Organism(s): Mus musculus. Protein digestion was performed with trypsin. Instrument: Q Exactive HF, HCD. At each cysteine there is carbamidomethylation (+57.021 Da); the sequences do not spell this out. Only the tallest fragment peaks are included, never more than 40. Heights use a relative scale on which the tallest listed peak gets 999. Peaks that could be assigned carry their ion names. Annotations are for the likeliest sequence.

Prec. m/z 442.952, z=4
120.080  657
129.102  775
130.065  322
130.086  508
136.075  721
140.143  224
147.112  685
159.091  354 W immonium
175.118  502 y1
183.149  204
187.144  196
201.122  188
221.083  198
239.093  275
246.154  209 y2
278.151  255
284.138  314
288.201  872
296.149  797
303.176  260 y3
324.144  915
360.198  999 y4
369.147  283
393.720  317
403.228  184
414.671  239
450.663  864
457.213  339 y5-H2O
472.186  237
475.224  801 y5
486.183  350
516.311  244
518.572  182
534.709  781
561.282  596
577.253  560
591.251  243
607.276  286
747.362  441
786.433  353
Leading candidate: GSATLMWDAPLLDGGAR, carrying a calcium ion in place of two protons (+37.947 Da) at an undetermined site
Estimated confidence: weak, 40%
Precursor neutral mass: 1767.779 Da